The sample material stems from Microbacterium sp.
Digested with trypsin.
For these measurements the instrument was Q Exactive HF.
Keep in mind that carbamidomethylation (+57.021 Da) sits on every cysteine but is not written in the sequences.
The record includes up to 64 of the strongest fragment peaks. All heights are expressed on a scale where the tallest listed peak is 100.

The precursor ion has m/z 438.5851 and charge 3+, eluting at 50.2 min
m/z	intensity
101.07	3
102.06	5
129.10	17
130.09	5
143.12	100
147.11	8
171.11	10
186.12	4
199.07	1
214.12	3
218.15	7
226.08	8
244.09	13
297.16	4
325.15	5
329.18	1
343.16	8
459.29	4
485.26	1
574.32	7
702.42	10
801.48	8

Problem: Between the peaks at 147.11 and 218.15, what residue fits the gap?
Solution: A gap of 71.04 fits alanine (A), residue mass 71.04.

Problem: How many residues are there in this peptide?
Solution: 12 amino acid residues.

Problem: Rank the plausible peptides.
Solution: GIENVVKDLQAK (almost certain)

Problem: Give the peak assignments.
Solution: 147.11 y1; 218.15 y2; 459.29 y4; 574.32 y5; 702.42 y6; 801.48 y7; 171.11 b2; 129.10 y1-18; 130.09 y1-17; 329.18 y3-17; 143.12 a2; 186.12 int(NV-28); 214.12 int(NV); 226.08 int(EN-18); 244.09 int(EN); 325.15 int(ENV-18); 343.16 int(ENV); 101.07 immonium Q; 102.06 immonium E

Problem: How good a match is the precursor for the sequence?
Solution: With a calculated m/z of 438.5856, the error comes to -1.2 ppm.

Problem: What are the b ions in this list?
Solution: b2.

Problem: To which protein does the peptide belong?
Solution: 50S ribosomal protein L28 (rpmB, A0ACD4B566, Microbacterium maritypicum), residues 63 to 74.

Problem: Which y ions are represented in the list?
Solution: y1, y2, y4, y5, y6 and y7.